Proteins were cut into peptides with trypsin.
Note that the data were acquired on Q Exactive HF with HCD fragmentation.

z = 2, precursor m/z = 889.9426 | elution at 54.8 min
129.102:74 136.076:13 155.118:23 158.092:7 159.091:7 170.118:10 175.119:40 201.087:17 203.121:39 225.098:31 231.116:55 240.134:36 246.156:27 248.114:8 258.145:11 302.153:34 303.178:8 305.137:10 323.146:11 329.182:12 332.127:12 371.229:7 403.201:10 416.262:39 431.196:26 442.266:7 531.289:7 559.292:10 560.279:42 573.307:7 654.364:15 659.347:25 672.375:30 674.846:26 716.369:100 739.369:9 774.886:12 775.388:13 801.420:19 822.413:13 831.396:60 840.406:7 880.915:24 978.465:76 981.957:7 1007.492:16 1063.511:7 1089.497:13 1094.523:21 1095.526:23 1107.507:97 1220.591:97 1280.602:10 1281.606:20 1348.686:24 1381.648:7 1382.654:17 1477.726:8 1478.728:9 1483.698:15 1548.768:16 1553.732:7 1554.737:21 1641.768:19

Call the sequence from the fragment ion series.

Precursor neutral mass is 1777.871 Da (m/z 889.9426, charge state 2+).

With water plus a proton (19.018) as the starting point, the y ladder from the C-terminus reads:
y1 175.119: +156.101 = R
y2 303.178: +128.059 = Q
y3 416.262: +113.084 = L/I
y4 531.289: +115.027 = D
y5 659.347: +128.058 = Q
y6 716.369: +57.022 = G
y7 831.396: +115.027 = tentatively D
y8 978.465: +147.069 = F
y9 1107.507: +129.042 = E
y10 1220.591: +113.084 = L/I
y11 1348.686: +128.095 = K
y12 1477.726: +129.040 = E
y13 1548.768: +71.042 = A
What remains between the final y ion and the whole peptide (MH+)? 230.11 = tentatively E + T, or M + V, order unknown

b series (read from the N-terminus; start 1.007, a proton):
b2 231.116: +230.109 = tentatively E + T, or M + V, order unknown
b3 302.153: +71.037 = A
b4 431.196: +129.043 = E
b5 559.292: +128.096 = K
b6 672.375: +113.083 = L/I
b7 801.420: +129.045 = E
b9 1063.511: +262.091 = tentatively D + F, or M + M, order unknown

Combined: [230.109 Da]AEKLEF[115.027 Da]GQDLQR. These steps give only the mass of each gap. L is written for L/I.

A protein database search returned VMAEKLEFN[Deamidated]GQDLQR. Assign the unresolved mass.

230.109: VM, 230.109 by calculation
115.027: N[Deamidated], 115.027 by calculation
The peptide's calculated mass is 1777.867 Da.

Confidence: 99%
Explained peaks: 158.092 [y1-NH3]; 175.119 [y1]; 201.087 [int. AE]; 203.121 [a2]; 231.116 [b2]; 240.134 [int. EK-H2O]; 258.145 [int. EK]; 302.153 [b3]; 303.178 [y2]; 329.182 [int. AEK]; 332.127 [int. MAE]; 371.229 [int. EKL]; 403.201 [a4]; 416.262 [y3]; 431.196 [b4]; 442.266 [int. AEKL]; 531.289 [y4]; 559.292 [b5]; 654.364 [b6-H2O]; 659.347 [y5]; 672.375 [b6]; 674.846 [y11++]; 716.369 [y6]; 739.369 [y12++]; 774.886 [y13++]; 775.388 [y13++ isotope]; 801.420 [b7]; 831.396 [y7]; 840.406 [y14++]; 978.465 [y8]; 1063.511 [b9]; 1089.497 [y9-H2O]; 1107.507 [y9]; 1220.591 [y10]; 1348.686 [y11]; 1477.726 [y12]; 1478.728 [y12 isotope]; 1548.768 [y13]